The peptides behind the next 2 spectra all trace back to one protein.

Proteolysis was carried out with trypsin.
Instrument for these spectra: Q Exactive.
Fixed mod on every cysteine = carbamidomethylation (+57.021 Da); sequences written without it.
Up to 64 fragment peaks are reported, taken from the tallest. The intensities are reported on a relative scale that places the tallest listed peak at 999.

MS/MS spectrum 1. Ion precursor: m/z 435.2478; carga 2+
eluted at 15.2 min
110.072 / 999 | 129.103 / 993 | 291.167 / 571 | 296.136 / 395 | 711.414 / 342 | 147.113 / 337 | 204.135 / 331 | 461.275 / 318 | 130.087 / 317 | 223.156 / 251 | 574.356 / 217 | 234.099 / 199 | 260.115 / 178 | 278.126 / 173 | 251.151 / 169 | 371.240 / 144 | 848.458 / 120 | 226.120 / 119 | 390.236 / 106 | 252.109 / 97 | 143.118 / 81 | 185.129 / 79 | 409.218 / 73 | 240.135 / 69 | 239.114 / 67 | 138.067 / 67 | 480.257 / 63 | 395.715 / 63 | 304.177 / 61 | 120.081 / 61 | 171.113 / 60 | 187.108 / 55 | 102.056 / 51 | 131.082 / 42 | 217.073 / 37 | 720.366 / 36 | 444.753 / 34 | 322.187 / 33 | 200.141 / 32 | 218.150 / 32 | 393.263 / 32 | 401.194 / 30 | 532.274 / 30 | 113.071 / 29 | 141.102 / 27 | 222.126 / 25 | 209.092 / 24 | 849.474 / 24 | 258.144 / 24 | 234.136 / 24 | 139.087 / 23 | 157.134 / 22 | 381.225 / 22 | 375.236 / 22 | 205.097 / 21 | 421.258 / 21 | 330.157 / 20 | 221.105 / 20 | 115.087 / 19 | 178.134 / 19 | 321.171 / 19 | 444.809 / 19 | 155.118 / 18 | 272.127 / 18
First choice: GTHIAVSGK
Confidence: 0.99
Assignments: 147.113 y1 +K | 204.135 y2 +G | 291.167 y3 +S | 390.236 y4 +V | 461.275 y5 +A | 574.356 y6 +I | 711.414 y7 +H | 296.136 b3 +GTH | 409.218 b4 +I | 480.257 b5 +A | 129.103 y1-H2O | 130.087 y1-NH3 | 187.108 y2-NH3 | 278.126 b3-H2O | 131.082 a2 | 381.225 a4 | 143.118 AV-CO internal | 157.134 IA-CO internal | 171.113 AV internal | 185.129 IA internal | 221.105 TH-H2O internal | 223.156 HI-CO internal | 239.114 TH internal | 240.135 AVS-H2O internal | 251.151 HI internal | 258.144 AVS internal | 322.187 HIA internal | 421.258 HIAV internal | 110.072 immonium H

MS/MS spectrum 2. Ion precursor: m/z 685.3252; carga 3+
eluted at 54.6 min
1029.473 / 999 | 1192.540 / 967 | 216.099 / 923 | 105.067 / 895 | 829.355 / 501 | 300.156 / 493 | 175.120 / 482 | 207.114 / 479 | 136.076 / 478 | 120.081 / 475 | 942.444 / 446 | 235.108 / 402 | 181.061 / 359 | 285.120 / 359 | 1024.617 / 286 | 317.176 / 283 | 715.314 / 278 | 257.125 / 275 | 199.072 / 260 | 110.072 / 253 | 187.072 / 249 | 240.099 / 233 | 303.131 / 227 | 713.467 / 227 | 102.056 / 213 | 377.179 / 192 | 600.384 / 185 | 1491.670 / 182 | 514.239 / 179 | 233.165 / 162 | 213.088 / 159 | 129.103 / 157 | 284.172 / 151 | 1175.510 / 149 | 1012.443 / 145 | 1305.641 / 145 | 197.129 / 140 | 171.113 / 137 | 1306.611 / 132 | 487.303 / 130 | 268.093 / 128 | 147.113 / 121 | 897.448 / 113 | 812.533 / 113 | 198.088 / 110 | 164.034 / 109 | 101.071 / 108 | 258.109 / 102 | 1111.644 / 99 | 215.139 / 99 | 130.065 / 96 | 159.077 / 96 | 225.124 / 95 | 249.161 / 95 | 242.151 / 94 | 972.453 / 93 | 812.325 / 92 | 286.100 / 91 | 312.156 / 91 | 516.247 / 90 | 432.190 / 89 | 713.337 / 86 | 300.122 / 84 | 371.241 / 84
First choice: SQSFIGEIYSLNSNHSDR
Confidence: 0.99
Assignments: 175.120 y1 +R | 377.179 y3 +SD | 514.239 y4 +H | 715.314 y6 +SN | 829.355 y7 +N | 942.444 y8 +L | 1029.473 y9 +S | 1192.540 y10 +Y | 216.099 b2 +SQ | 303.131 b3 +S | 812.325 y7-NH3 | 1012.443 y9-NH3 | 1175.510 y10-NH3 | 198.088 b2-H2O | 199.072 b2-NH3 | 285.120 b3-H2O | 432.190 b4-H2O | 159.077 GE-CO internal | 171.113 IG internal | 187.072 GE internal | 207.114 SF-CO internal | 235.108 SF internal | 300.156 IGE internal | 101.071 immonium Q | 102.056 immonium E | 110.072 immonium H | 120.081 immonium F | 136.076 immonium Y

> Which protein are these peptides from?
AMP-dependent synthetase/ligase domain-containing protein (HMPREF9195_02196, A0AA87NNZ4, Treponema medium).

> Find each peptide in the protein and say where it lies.
GTHIAVSGK (78-86), SQSFIGEIYSLNSNHSDR (145-162).

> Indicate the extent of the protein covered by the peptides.
27/580 residues (5%).